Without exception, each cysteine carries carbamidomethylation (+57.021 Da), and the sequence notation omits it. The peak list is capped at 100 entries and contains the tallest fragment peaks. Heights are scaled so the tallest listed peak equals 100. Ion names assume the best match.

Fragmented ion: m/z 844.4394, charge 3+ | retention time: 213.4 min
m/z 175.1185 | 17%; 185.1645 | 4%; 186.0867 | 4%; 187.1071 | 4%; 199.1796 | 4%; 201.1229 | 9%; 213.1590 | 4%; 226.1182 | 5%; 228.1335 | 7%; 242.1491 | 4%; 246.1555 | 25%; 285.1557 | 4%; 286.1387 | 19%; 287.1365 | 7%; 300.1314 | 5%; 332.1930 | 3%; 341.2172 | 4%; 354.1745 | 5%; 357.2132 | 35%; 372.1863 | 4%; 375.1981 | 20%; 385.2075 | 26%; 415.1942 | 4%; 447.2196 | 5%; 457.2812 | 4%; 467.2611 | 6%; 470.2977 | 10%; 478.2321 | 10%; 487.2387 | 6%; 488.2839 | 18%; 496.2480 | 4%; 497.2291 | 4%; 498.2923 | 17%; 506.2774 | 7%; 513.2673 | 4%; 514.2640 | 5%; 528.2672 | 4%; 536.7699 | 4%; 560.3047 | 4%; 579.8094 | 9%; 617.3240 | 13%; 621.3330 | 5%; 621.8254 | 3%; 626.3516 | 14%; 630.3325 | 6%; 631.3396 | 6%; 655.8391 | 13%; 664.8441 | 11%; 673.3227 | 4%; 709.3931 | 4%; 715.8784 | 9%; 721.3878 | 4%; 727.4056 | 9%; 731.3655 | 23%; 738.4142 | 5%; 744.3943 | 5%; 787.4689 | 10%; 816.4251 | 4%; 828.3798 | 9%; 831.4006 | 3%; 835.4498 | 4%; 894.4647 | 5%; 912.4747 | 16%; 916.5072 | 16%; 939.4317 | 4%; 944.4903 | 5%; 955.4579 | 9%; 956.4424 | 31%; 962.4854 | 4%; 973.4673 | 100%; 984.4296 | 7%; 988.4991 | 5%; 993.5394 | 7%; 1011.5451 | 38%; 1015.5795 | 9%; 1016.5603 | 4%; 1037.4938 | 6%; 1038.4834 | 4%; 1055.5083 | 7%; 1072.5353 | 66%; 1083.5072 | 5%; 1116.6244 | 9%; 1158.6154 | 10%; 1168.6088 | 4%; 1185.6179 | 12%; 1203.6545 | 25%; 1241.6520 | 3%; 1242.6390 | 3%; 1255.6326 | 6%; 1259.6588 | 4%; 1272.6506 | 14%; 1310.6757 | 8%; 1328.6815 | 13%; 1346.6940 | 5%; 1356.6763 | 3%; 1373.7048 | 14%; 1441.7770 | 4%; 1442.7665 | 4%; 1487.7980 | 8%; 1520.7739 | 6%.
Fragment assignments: 973.4673 -> y8, 1072.5353 -> y9, 1011.5451 -> b10, 357.2132 -> a4, 956.4424 -> y8-17, 385.2075 -> b4, 246.1555 -> y2, 731.3655 -> y6, 375.1981 -> y3, 286.1387 -> b3, 488.2839 -> y4, 498.2923 -> b5, 175.1185 -> y1, 912.4747 -> b9, 1272.6506 -> y11, 1373.7048 -> y12, 626.3516 -> b6, 1328.6815 -> b13-18, 617.3240 -> y5, 1185.6179 -> y10, 470.2977 -> a5, 478.2321 -> y8-18^2+, 1158.6154 -> b11, 828.3798 -> y7-17, 201.1229 -> int(SL), 955.4579 -> y8-18, 727.4056 -> b7, 228.1335 -> int(QV), 1055.5083 -> y9-17, 287.1365 -> int(QTG), 993.5394 -> b10-18, 487.2387 -> y8^2+, 1520.7739 -> y13, 1255.6326 -> y11-17, 1346.6940 -> b13, 894.4647 -> b9-18, 944.4903 -> y17-18^2+, 185.1645 -> int(VI-28), 709.3931 -> b7-18, 1441.7770 -> b14-18, 536.7699 -> y9^2+, 341.2172 -> int(VIQ), 242.1491 -> int(IQ), 415.1942 -> int(QTGQ), 186.0867 -> int(GQ), 285.1557 -> int(GQV), 213.1590 -> int(VI), 1259.6588 -> b12, 1356.6763 -> y12-17, 1241.6520 -> b12-18, 1242.6390 -> b12-17
Possible peptides:
1. LGDVIQTGQVFTSLVQNNELEAR: 99%
Modifications: none; Chemical formula: C109H179N31O38; Theoretical neutral mass: 2530.3027 Da; Precursor mass error: -2.5 ppm; Explained intensity: 71%; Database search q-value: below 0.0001; Precursor neutral mass: 2530.296 Da; Stretches of unproven order: L1-D3, G8-Q9, Q16-N17

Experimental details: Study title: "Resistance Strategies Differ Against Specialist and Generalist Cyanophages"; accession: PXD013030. The sample: organism: Synechococcus; treatment: uninfected. Protease: trypsin. Setup: Q Exactive, HCD.